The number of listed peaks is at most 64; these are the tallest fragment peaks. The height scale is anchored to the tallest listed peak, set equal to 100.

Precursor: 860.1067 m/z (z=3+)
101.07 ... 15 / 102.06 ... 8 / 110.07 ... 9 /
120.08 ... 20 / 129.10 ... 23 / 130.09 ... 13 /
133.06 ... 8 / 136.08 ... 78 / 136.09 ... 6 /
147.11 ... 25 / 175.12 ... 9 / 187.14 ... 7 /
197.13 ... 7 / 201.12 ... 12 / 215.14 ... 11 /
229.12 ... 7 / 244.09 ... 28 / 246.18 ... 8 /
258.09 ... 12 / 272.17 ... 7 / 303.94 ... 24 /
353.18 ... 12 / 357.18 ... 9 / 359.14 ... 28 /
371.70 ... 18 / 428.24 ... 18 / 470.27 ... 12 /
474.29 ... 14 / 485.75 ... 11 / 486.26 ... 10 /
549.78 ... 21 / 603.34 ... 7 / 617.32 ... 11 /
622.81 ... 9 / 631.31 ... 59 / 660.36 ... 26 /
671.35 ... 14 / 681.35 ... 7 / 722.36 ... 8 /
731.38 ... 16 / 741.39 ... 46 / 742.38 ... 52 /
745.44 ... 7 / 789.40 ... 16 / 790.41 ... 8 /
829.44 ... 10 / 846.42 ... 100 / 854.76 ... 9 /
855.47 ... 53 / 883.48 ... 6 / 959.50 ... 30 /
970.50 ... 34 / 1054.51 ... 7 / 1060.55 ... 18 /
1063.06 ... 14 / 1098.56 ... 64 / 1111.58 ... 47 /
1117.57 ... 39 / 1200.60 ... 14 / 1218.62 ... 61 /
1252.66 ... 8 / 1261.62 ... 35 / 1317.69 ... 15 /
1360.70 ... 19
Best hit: RAEISNAIDQYVTGTIGEGEDLVK
Certainty: very strong
Mods: none; Mass error: +2.3 ppm; Backbone bonds with an ion: 18 of 23; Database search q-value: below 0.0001; Species: Mus musculus; Order not shown by the fragments: R1-I4, S5-N6, D21-L22
Assignments:
| m/z | ion |
|---|---|
| 101.07 | Q immonium |
| 102.06 | E immonium |
| 129.10 | y1-H2O+ |
| 130.09 | y1-NH3+ |
| 136.08 | Y immonium |
| 147.11 | y1+ |
| 187.14 | int. TI-CO |
| 197.13 | int. TI-H2O |
| 201.12 | int. IS |
| 215.14 | int. TI |
| 229.12 | int. ID |
| 244.09 | int. DQ |
| 246.18 | y2+ |
| 371.70 | b7++ |
| 428.24 | b8++ |
| 470.27 | b4+ |
| 474.29 | y4+ |
| 485.75 | b9++ |
| 549.78 | b10++ |
| 603.34 | y5+ |
| 622.81 | b11-NH3++ |
| 631.31 | b11++ |
| 660.36 | y6+ |
| 671.35 | b6+ |
| 722.36 | b13-H2O++ |
| 731.38 | b13++ |
| 742.38 | b7+ |
| 789.40 | y7+ |
| 846.42 | y8+ |
| 855.47 | b8+ |
| 959.50 | y9+ |
| 970.50 | b9+ |
| 1060.55 | y10+ |
| 1098.56 | b10+ |
| 1117.57 | y11+ |
| 1200.60 | y12-H2O+ |
| 1218.62 | y12+ |
| 1261.62 | b11+ |
| 1317.69 | y13+ |
| 1360.70 | b12+ |

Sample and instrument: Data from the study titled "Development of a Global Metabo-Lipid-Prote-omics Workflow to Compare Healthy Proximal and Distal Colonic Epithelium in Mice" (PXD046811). The sample was prepared from Mus musculus. Peptides were produced with trypsin as the protease. Instrument = Q Exactive HF-X; fragmentation = HCD.